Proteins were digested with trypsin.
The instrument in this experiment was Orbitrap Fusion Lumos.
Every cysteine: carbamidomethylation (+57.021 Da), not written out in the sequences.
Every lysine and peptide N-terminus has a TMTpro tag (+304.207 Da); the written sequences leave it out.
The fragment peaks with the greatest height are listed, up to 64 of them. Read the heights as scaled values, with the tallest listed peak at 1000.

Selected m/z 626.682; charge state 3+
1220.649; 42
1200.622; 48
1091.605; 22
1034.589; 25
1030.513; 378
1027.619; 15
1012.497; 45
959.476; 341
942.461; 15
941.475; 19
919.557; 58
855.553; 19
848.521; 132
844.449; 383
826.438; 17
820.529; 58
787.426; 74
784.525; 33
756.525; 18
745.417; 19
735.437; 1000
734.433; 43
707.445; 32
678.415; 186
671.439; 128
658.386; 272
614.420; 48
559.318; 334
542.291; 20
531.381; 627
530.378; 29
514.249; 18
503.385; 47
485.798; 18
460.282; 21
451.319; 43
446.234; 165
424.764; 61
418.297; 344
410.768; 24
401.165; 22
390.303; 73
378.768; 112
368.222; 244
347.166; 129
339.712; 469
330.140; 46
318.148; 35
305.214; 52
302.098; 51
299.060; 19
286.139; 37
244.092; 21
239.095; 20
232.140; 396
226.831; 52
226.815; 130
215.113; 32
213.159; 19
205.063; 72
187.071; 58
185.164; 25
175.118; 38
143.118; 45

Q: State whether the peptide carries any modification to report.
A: Yes. To be listed: oxidation on M3.

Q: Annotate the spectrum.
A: y1 +R (175.118) | y2 +G (232.140) | y3 +D (347.166) | y4 +V (446.234) | y5 +L (559.318) | y6 +V (658.386) | y7 +E (787.426) | y8 +G (844.449) | y9 +D (959.476) | y10 +A (1030.513) | y12 +GL (1200.622) | b1 +L (418.297) | b2 +I (531.381) | b3 +M[Oxidation] (678.415) | b4 +G (735.437) | b5 +L (848.521) | b6 +A (919.557) | b7 +D (1034.589) | b8 +G (1091.605) | b9 +E (1220.649) | y2-NH3 (215.113) | y3-NH3 (330.140) | y5-NH3 (542.291) | y8-H2O (826.438) | y10-H2O (1012.497) | b3-CH4SO (614.420) | b4-CH4SO (671.439) | b5-CH4SO (784.525) | a1 (390.303) | a2 (503.385) | a4 (707.445) | a5 (820.529) | int VL-CO (185.164) | int AD (187.071) | int M[Oxidation]G (205.063) | int VL (213.159) | int ADG (244.092) | int GEV (286.139) | int DGE (302.098) | int IM[Oxidation]G (318.148) | int DGEV (401.165) | tag ion (305.214)

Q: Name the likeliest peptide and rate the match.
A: LIM[Oxidation]GLADGEVLVDGR
Reliability: very high, 99%
Other possibilities: none

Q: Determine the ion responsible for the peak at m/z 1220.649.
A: m/z 1220.649 is labelled b9, which refers to the first 9 residues (LIMGLADGE), charge 1+.

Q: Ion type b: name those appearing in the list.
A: b1, b2, b3, b4, b5, b6, b7, b8 and b9.